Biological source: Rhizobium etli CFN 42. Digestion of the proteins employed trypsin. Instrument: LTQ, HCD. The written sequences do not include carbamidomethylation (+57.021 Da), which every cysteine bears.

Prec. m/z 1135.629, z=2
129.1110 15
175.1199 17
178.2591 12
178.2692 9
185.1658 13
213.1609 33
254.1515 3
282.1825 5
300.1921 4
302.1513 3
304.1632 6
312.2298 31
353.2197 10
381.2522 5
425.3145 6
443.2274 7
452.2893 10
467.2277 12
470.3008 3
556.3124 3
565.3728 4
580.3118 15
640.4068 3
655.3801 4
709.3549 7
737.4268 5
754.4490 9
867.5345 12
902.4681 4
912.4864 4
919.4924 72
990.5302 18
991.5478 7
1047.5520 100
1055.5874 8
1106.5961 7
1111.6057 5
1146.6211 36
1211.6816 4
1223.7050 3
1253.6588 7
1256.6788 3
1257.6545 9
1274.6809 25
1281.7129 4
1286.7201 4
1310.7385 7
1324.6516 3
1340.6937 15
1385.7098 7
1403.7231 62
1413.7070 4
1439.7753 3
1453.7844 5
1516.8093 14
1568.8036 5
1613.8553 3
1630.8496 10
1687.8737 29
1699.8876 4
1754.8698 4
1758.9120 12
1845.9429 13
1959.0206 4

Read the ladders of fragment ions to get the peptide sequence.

The neutral mass calculated from the precursor m/z 1135.629 and charge 2+ is 2269.243 Da.

y series, read from the C-terminus, beginning at water plus a proton (19.018):
y1 175.1199: +156.1021 = R
y2 304.1632: +129.0433 = E
y3 467.2277: +163.0645 = Y
y4 580.3118: +113.0841 = L/I
y5 709.3549: +129.0431 = E
y7 919.4924: +210.1375 = a gap consistent with L/I + P
y8 990.5302: +71.0378 = A
y9 1047.5520: +57.0218 = G
y10 1146.6211: +99.0691 = V
y11 1274.6809: +128.0598 = Q
y12 1403.7231: +129.0422 = E
y13 1516.8093: +113.0862 = L/I
y14 1630.8496: +114.0403 = N
y15 1687.8737: +57.0241 = G
y16 1758.9120: +71.0383 = A
y17 1845.9429: +87.0309 = S
y18 1959.0206: +113.0777 = L/I
The whole peptide (MH+) lies 311.23 above the last y ion, matching a stretch that the mass alone does not identify

The b ladder begins at 1.007 (a proton) and is read from the N-terminus:
b2 213.1609: +212.1536 = a gap consistent with L/I + V
b3 312.2298: +99.0689 = V
b4 425.3145: +113.0847 = L/I
b? 640.4068: +215.0923 = a gap consistent with N + T, or Q + S
b? 754.4490: +114.0422 = N
b? 867.5345: +113.0855 = L/I
b? 1223.7050: +356.1705 = a stretch that the mass alone does not identify

That gives [gap 212.1536]VLSAGNLEQVGA[gap 210.1375]ELYER; these steps do not settle the rest. Leu and Ile weigh the same, so both are written L.

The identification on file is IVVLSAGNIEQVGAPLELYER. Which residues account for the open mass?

The gap of 212.1536 is IV, calculated 212.152.
The gap of 210.1375 is PL, calculated 210.137.
Total: 2269.232 Da calculated, 2269.243 Da from the precursor.

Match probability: 99%
Fragment matches:
175.12,y1
185.17,a2
213.16,b2
282.18,int. APL
300.19,int. VLS
304.16,y2
312.23,b3
425.31,b4
467.23,y3
565.37,b6-H2O
580.31,y4
640.41,b7
709.35,y5
737.43,b8-NH3
754.45,b8
867.53,b9
902.47,y7-NH3
919.49,y7
990.53,y8
1047.55,y9
1146.62,y10
1223.71,b12
1256.68,y11-H2O
1257.65,y11-NH3
1274.68,y11
1385.71,y12-H2O
1403.72,y12
1516.81,y13
1630.85,y14
1687.87,y15
1758.91,y16
1845.94,y17
1959.02,y18